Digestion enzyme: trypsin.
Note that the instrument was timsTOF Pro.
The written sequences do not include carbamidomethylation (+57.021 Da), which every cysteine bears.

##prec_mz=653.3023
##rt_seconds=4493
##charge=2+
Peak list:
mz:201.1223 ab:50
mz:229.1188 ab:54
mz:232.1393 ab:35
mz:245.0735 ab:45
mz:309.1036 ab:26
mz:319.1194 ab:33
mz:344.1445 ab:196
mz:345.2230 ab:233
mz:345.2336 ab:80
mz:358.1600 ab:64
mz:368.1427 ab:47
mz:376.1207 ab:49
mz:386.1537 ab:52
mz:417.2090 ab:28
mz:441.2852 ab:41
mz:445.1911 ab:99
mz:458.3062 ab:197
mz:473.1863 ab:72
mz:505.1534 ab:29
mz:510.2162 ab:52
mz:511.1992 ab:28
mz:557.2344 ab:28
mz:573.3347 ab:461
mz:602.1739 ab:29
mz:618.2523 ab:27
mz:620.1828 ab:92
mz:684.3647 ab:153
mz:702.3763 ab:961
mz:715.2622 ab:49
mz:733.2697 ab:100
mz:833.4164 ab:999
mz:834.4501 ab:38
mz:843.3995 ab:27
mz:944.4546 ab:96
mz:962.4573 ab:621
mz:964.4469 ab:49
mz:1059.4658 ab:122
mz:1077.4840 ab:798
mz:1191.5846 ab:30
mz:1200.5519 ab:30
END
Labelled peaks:
  232.1393 y2 +GR
  345.2230 y3 +L
  458.3062 y4 +I
  573.3347 y5 +D
  702.3763 y6 +E
  833.4164 y7 +M
  417.2090 y7(2+)
  962.4573 y8 +E
  1077.4840 y9 +D
  229.1188 b2 +DL
  344.1445 b3 +D
  473.1863 b4 +E
  733.2697 b6 +ME
  441.2852 y4-NH3
  684.3647 y6-H2O
  944.4546 y8-H2O
  1059.4658 y9-H2O
  715.2622 b6-H2O
  201.1223 a2
  445.1911 a4
  358.1600 int LDE
Match: DLDEMEDILGR
Est. probability: 0.99
Theoretical neutral mass: 1304.5918 Da
Mass error: -1.4 ppm
Backbone bonds with an ion: 8 of 10
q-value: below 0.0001
Precursor neutral mass: 1304.590 Da